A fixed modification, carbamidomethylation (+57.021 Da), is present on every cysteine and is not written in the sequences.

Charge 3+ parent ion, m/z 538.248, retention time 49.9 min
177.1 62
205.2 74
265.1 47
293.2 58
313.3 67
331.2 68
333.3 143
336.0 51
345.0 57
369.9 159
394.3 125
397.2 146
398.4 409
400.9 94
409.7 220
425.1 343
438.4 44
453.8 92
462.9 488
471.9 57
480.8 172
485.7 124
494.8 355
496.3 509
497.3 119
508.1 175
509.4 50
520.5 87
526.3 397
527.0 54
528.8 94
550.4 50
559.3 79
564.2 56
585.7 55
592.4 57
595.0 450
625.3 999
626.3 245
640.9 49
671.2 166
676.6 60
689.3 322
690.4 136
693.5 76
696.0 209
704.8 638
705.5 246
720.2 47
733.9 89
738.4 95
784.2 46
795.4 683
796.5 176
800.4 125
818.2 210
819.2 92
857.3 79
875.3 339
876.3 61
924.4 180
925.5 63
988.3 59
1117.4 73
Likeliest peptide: GFGYTYEGLEYWK
Reliability: secure, 99%
Formula: C79H101N15O22
Explained intensity: 87%
Cleavages seen: 11 of 12
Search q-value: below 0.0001
Ions assigned: 177.1 [a2+], 205.2 [b2+], 313.3 [y4++], 333.3 [y2+], 369.9 [y5++], 397.2 [a4+], 398.4 [y6++], 400.9 [b7-H2O++], 409.7 [b7++], 425.1 [b4+], 438.4 [b8++], 453.8 [y7-H2O++], 462.9 [y7++], 485.7 [b9-H2O++], 494.8 [b9++], 496.3 [y3+], 497.3 [y3+ 13C], 508.1 [b5-H2O+], 526.3 [b5+], 550.4 [b10-H2O++], 559.3 [b10++], 585.7 [y9-H2O++], 595.0 [y9++], 625.3 [y4+], 626.3 [y4+ 13C], 640.9 [b11++], 671.2 [b6-H2O+], 676.6 [y10++], 689.3 [b6+], 690.4 [b6+ 13C], 696.0 [y11-H2O++], 704.8 [y11++], 733.9 [b12++], 738.4 [y5+], 795.4 [y6+], 796.5 [y6+ 13C], 800.4 [b7-H2O+], 818.2 [b7+], 819.2 [b7+ 13C], 857.3 [b8-H2O+], 875.3 [b8+], 876.3 [b8+ 13C], 924.4 [y7+], 925.5 [y7+ 13C], 988.3 [b9+], 1117.4 [b10+]

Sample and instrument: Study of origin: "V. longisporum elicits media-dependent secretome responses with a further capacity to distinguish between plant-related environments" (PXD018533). Sample from Verticillium longisporum. Sample conditions: strain: Vl43; material: culture supernatant (exoproteome); medium: simulated xylem medium; time: 4 days in test medium after 4 days pre-culture. For digestion, trypsin was used. The instrument in this experiment was LTQ Orbitrap Velos; ions were fragmented by CID. Fragment tolerance: 0.5 m/z.